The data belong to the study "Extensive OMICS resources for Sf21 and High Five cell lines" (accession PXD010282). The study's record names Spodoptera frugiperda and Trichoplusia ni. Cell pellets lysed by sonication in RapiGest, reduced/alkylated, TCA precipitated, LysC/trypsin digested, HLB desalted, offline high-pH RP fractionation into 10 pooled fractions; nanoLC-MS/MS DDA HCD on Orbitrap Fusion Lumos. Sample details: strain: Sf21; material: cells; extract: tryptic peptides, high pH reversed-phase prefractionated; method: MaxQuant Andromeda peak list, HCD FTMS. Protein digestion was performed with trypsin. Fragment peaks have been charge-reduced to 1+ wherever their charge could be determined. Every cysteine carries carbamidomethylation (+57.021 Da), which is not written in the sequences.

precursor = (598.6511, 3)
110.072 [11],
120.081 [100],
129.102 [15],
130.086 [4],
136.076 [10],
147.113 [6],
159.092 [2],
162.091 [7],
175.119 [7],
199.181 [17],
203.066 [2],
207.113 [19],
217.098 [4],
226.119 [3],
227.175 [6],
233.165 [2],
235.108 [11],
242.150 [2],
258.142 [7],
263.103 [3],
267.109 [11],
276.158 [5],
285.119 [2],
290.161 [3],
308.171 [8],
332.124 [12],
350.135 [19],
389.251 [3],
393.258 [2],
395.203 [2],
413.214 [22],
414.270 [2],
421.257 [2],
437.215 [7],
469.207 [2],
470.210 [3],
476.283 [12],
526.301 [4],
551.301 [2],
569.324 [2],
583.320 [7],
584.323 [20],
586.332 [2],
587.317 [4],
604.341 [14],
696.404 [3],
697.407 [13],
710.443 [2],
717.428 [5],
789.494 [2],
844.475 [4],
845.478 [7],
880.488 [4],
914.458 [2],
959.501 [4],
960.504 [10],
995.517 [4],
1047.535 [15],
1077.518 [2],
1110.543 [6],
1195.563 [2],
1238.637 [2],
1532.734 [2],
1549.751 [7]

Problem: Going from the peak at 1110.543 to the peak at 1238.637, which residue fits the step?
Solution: It works out to 128.094, which fits lysine (K) (residue mass 128.095).

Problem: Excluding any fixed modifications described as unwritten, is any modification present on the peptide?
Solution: No reportable modification.

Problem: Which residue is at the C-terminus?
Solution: Arginine (R).

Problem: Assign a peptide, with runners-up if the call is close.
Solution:
  LLQSNKDDYLQSLTR 99%

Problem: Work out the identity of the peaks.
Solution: 136.08 (imm(Y)) | 175.12 (y1) | 199.18 (a2) | 227.18 (b2) | 389.25 (y3) | 476.28 (y4) | 586.33 (y5-H2O) | 587.32 (y5-NH3) | 604.34 (y5) | 717.43 (y6) | 880.49 (y7) | 914.46 (b8) | 995.52 (y8) | 1077.52 (b9) | 1110.54 (y9) | 1238.64 (y10) | 1549.75 (y13-H2O)

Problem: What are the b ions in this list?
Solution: b2, b8 and b9.

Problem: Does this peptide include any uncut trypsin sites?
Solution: 1, on the C-terminal side of K6.